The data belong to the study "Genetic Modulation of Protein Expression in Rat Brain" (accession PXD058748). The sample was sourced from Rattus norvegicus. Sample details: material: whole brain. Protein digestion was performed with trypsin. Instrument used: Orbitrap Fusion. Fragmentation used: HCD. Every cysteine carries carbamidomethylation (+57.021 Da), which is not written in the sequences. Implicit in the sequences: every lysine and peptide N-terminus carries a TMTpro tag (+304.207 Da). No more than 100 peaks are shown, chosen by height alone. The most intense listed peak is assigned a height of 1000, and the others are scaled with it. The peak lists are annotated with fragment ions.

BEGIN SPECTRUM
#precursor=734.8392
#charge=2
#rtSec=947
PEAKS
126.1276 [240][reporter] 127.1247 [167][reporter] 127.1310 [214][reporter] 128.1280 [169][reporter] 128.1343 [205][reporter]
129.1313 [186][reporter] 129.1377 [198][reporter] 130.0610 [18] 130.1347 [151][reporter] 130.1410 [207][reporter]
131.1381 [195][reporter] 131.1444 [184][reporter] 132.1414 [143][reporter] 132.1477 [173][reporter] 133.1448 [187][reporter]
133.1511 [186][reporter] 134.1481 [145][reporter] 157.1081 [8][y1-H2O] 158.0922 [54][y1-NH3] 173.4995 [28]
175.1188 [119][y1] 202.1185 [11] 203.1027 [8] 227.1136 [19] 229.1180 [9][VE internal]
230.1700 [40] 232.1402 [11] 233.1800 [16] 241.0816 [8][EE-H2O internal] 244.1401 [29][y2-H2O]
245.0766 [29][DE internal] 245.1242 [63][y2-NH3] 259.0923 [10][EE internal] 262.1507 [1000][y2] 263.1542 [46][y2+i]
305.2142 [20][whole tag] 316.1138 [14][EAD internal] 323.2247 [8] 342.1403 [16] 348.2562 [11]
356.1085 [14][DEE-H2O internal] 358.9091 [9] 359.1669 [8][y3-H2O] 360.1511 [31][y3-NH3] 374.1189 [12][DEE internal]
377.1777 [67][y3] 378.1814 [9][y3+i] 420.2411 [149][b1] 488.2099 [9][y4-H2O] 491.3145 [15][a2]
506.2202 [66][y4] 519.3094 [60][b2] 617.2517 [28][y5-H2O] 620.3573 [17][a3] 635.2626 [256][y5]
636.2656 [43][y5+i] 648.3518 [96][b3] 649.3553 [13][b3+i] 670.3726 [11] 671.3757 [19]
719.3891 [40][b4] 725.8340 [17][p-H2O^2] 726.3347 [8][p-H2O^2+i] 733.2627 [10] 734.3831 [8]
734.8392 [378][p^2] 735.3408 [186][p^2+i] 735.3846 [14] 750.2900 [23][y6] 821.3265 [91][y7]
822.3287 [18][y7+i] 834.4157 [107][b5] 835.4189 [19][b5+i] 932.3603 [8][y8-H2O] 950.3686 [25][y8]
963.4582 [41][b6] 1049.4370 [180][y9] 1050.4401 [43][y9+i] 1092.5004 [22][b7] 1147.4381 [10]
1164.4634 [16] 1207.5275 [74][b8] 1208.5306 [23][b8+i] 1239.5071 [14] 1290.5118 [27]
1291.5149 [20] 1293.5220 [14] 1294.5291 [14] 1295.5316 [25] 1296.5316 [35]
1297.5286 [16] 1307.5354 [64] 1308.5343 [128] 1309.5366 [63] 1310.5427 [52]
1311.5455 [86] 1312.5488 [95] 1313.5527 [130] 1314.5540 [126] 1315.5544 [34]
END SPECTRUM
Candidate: DVEADEEDSR (0.99)
Modified residues: only the fixed ones
Formula: C52[13C]7H94N14[15N]2O27
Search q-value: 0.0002
Order taken from the database: none